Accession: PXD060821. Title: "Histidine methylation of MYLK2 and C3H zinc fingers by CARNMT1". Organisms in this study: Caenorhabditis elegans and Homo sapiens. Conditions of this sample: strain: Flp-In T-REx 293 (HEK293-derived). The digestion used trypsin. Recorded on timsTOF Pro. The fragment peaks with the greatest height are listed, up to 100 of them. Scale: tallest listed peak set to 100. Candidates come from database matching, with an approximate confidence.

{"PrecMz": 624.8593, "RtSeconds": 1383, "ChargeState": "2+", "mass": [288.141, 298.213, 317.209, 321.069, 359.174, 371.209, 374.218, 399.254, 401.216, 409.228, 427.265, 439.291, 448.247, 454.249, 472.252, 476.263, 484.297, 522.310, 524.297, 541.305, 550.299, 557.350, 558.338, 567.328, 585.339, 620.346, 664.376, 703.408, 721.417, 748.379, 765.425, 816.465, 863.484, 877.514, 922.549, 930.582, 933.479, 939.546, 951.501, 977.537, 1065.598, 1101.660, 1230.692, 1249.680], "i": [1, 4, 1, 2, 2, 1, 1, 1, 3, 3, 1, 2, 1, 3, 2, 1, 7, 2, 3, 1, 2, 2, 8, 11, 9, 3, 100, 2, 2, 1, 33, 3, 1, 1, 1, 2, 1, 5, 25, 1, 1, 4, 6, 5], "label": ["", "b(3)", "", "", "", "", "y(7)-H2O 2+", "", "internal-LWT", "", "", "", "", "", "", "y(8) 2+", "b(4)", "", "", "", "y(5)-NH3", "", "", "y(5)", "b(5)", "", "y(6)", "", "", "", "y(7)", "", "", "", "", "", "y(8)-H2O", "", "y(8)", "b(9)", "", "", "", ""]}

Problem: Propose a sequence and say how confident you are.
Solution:
#1 ALLWTPPPTPR (secure)